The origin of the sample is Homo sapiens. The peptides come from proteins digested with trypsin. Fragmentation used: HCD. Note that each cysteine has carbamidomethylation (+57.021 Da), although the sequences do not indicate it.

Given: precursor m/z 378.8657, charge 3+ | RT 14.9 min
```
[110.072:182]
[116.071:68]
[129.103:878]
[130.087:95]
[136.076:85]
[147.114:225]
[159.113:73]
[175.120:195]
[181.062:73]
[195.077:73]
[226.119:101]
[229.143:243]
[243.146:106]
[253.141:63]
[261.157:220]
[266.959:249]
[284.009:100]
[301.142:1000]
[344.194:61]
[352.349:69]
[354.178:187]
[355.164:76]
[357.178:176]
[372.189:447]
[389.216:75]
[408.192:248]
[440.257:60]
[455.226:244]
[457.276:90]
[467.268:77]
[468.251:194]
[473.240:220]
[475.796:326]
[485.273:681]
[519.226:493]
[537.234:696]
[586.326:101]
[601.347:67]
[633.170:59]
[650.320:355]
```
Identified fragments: y(1) +K at 147.114; y(2) +N at 261.157; y(3) +M[+15.9949] at 408.192; y(4) +E at 537.234; y(5) +L at 650.320; b(2) +KN at 243.146; b(3) +E at 372.189; b(4) +I at 485.273; y(1)-H2O at 129.103; y(1)-NH3 at 130.087; y(4)-CH4SO at 473.240; y(4)-H2O at 519.226; y(5)-CH4SO at 586.326; b(2)-NH3 at 226.119; b(3)-H2O at 354.178; b(3)-NH3 at 355.164; b(4)-H2O at 467.268; b(4)-NH3 at 468.251; a(3) at 344.194; a(4) at 457.276; NEI internal at 357.178
Top hit: KNEILEM[+15.9949]NK (secure, 99%)
PTMs: oxidation on M7
Formula: C47H83N13O17S
Calculated monoisotopic mass: 1133.5751 Da
Precursor mass error: +0.2 ppm
Matched intensity: 63%
Protein: Keratin, type II cuticular Hb2 (KRT82, Q9NSB4)
Protein positions: 333-341
Taxon: Homo sapiens
Precursor neutral mass: 1133.575 Da